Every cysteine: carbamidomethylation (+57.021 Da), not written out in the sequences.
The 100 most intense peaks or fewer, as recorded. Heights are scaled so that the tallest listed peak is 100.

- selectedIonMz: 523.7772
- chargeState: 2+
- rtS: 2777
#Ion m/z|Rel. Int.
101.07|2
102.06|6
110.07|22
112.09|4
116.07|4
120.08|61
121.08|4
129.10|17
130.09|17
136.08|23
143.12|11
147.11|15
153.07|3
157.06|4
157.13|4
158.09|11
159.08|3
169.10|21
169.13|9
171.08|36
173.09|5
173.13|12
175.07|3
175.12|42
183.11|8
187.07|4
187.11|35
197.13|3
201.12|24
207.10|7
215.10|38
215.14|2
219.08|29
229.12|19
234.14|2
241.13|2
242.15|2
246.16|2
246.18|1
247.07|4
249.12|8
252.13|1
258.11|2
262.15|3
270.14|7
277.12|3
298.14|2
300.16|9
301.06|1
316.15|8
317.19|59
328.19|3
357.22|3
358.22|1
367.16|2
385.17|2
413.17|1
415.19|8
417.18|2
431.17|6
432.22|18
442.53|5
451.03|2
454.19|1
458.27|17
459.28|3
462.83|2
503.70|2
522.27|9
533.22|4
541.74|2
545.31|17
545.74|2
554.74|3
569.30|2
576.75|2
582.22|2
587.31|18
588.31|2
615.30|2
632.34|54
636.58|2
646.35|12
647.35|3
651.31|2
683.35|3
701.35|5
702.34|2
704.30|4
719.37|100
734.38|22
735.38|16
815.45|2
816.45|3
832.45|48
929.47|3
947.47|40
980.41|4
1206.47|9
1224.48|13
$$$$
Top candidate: VDLSSIDAAR 0.99
Mods: none | Formula: C43H75N13O17 | Calculated mass: 1045.5404 Da | Error: -0.5 ppm | Intensity explained: 52% | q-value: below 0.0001 | Observed mass: 1045.540 Da
Peak assignments:
175.12 y(1)
246.16 y(2)
317.19 y(3)
432.22 y(4)
545.31 y(5)
632.34 y(6)
719.37 y(7)
832.45 y(8)
947.47 y(9)
215.10 b(2)
328.19 b(3)
158.09 y(1)-NH3
415.19 y(4)-NH3
615.30 y(6)-NH3
701.35 y(7)-H2O
702.34 y(7)-NH3
929.47 y(9)-H2O
187.11 a(2)
157.06 int(SS-H2O)
159.08 int(DA-CO)
173.13 int(LS-CO)
175.07 int(SS)
183.11 int(LS-H2O)
187.07 int(DA)
201.12 int(LS)
229.12 int(DL)
258.11 int(DAA)
298.14 int(DLS-H2O)
316.15 int(DLS)
112.09 imm R-NH3

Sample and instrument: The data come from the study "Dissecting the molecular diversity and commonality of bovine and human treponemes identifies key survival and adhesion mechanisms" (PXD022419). The enzyme used for digestion was trypsin. The measurements were made on Q Exactive.